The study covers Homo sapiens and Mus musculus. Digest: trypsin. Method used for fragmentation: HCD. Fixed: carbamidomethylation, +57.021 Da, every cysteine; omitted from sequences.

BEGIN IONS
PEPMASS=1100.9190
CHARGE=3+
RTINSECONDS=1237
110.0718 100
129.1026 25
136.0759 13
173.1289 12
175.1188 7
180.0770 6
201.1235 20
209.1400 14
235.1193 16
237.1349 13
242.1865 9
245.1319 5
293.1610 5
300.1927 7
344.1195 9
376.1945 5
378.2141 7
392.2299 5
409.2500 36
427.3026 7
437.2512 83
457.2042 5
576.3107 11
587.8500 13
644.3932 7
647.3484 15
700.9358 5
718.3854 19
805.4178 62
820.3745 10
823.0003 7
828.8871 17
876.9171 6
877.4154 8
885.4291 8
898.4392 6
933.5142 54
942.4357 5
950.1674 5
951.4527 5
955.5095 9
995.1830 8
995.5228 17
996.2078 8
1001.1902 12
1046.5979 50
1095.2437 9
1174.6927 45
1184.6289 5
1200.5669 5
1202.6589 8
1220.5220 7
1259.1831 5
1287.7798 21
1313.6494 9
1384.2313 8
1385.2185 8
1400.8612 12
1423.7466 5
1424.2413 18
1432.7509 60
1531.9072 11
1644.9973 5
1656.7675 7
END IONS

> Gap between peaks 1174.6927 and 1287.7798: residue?
The gap amounts to 113.0871; the matching residue is leucine or isoleucine (L/I) at residue mass 113.0841.

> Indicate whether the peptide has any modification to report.
Modifications to report: none.

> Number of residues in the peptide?
Residues: 30.

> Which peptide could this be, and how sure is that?
SIVHPSYNSNTLNNDIMLIKLKSAASLNSR, near certain, 99%

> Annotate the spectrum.
* 110.0718 = Imm-H
* 136.0759 = Imm-Y
* 173.1289 = a2
* 175.1188 = y1
* 201.1235 = b2
* 209.1400 = int(VH-CO)
* 235.1193 = int(HP)
* 237.1349 = int(VH)
* 242.1865 = int(IK)
* 245.1319 = int(IM)
* 300.1927 = b3
* 344.1195 = int(NND)
* 376.1945 = y3
* 437.2512 = b4
* 457.2042 = int(LNND)
* 576.3107 = y5
* 587.8500 = y11²⁺
* 644.3932 = y12²⁺
* 647.3484 = y6
* 700.9358 = y13²⁺
* 718.3854 = y7
* 805.4178 = y8
* 820.3745 = b15-NH3²⁺
* 823.0003 = y15²⁺
* 828.8871 = b15²⁺
* 876.9171 = b16-NH3²⁺
* 877.4154 = b16-NH3²⁺ M+1
* 885.4291 = b16²⁺
* 898.4392 = b8
* 933.5142 = y9
* 942.4357 = b17-NH3²⁺
* 1001.1902 = y27³⁺
* 1046.5979 = y10
* 1095.2437 = p-NH3³⁺
* 1174.6927 = y11
* 1184.6289 = b21²⁺
* 1200.5669 = b11
* 1259.1831 = y23²⁺
* 1287.7798 = y12
* 1313.6494 = b12
* 1384.2313 = y25²⁺
* 1400.8612 = y13
* 1423.7466 = y26-H2O²⁺
* 1424.2413 = y26-NH3²⁺
* 1432.7509 = y26²⁺
* 1531.9072 = y14
* 1644.9973 = y15
* 1656.7675 = b15